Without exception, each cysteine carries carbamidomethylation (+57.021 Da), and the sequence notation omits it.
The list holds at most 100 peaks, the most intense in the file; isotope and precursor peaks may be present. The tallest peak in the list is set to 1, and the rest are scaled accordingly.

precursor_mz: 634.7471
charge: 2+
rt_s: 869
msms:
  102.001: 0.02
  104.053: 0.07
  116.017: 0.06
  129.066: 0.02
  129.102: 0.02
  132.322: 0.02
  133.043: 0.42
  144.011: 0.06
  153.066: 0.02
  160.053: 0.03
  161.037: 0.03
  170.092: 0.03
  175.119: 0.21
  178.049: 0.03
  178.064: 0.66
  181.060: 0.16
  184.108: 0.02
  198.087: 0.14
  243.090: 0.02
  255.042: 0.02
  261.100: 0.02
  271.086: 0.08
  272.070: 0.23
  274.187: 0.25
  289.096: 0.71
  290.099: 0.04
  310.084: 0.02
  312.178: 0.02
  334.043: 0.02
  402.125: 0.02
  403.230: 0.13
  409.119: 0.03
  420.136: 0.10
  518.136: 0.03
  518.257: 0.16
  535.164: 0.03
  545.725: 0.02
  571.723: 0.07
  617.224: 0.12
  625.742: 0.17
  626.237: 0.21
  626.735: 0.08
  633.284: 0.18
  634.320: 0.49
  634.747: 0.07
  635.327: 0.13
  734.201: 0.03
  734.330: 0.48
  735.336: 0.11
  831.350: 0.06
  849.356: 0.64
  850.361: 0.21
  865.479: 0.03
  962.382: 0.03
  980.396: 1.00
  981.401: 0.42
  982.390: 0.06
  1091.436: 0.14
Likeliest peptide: CQMDTDDEVR (confidence 0.99)
Mods: only the fixed ones
Formula: C47H77N15O22S2
Mass error: -1.0 ppm
Share of listed intensity explained: 71%
Backbone bonds with an ion: 7 of 9
Precursor neutral mass: 1267.480 Da
Order not fixed by the main ion series: C1-Q2, T5-D6
Peaks accounted for:
175.119,y1
274.187,y2
403.230,y3
518.257,y4
734.330,y6
849.356,y7
980.396,y8
289.096,b2
420.136,b3
535.164,b4
831.350,y7-H2O
962.382,y8-H2O
1091.436,y9-NH3
545.725,y9-H2O++
271.086,b2-H2O
272.070,b2-NH3
402.125,b3-H2O
518.136,b4-NH3
133.043,a1
261.100,a2
625.742,parent-H2O++
626.237,parent-NH3++
634.747,parent++
104.053,imm M
290.099,b2 13C
626.735,parent-NH3++ 13C
735.336,y6 13C
850.361,y7 13C
981.401,y8 13C

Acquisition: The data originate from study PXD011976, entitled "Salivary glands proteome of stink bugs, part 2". The biological material was derived from Nezara viridula. The sample: material: salivary glands; sex and stage: mature female; extract: soluble protein extract, trypsin digest. Proteolysis: trypsin. MS/MS acquired on Q Exactive Plus.